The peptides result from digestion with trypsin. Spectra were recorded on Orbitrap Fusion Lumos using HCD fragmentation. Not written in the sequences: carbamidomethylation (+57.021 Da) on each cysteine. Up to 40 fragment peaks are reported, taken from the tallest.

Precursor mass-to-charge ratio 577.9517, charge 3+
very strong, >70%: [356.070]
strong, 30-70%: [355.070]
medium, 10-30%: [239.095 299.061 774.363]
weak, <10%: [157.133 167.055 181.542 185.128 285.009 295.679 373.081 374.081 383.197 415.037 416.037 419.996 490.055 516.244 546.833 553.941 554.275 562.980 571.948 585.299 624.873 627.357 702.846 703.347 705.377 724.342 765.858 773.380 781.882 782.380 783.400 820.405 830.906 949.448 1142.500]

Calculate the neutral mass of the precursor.
The value is 1730.833 Da, the product of (m/z − 1.00728) and 3.

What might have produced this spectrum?
* ALERDPTEDDVESKK (99%)

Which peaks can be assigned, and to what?
774.363: y13²⁺, 554.275: y14³⁺, 820.405: y7, 949.448: y8, 157.133: a2, 571.948: precursor-H2O³⁺, 783.400: b7, 585.299: b5, 705.377: y6, 185.128: b2, 383.197: b7-H2O²⁺, 1142.500: b10, 295.679: y5²⁺, 830.906: y14²⁺